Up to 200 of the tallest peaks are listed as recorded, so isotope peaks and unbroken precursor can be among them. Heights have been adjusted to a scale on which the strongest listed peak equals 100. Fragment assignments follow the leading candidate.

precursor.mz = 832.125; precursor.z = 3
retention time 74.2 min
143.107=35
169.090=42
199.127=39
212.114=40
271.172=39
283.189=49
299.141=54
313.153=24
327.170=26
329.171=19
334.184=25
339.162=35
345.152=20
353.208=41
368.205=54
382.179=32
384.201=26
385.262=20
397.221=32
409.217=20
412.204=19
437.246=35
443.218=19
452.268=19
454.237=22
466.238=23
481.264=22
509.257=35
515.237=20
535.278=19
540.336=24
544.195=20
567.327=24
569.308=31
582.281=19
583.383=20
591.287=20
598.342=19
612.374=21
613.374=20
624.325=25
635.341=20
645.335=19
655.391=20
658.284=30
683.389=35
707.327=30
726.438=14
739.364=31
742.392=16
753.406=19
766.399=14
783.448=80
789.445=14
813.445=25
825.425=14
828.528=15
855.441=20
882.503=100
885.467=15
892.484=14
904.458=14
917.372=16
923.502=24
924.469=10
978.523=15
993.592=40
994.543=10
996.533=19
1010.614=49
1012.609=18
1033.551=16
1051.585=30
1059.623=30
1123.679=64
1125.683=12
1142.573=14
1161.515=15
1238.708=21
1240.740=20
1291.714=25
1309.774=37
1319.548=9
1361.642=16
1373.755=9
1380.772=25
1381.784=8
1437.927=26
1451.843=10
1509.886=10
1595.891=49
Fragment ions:
  271.172 y2-NH3
  385.262 y3
  612.374 y5
  655.391 y12(2+)
  726.438 y6
  753.406 b8-NH3
  783.448 y7
  789.445 y16-H2O(2+)
  882.503 y8
  993.592 y9-NH3
  1010.614 y9
  1123.679 y10
  1238.708 y11
  1309.774 y12
  1380.772 y13
  1381.784 y13 M+1
  1451.843 y14
  1595.891 y16
Sequence: GLTQGTVIESGAAADIKVGNNLPLR (99%)
Modified residues: none | Molecular formula: C107H184N32O36 | Calculated mass: 2493.3551 Da | Explained intensity: 27% | Bonds covered: 12 of 24 | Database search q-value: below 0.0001 | Protein match: Large ribosomal subunit protein uL2 (rplB, Q8NT05) | Protein's organism: Corynebacterium glutamicum

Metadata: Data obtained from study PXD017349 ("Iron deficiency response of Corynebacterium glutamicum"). Sample from Corynebacterium glutamicum ATCC 13032. The study examines how the soil bacterium Corynebacterium glutamicum adjusts its proteome to iron limitation during growth in glucose minimal medium. Wild-type cells were grown with regular (36 µM) or low (1 µM) iron in biological triplicates, with technical replicates, and harvested in late exponential phase. They were analysed by shotgun nanoLC-MS/MS and SWATH-MS quantification. Sample details: strain: ATCC 13032; genotype: wild type; material: cells; medium: glucose minimal medium; time: late exponential phase; treatment: regular iron; dose: 36 µM iron. The proteins underwent trypsin digestion. Acquisition was done on TripleTOF 6600.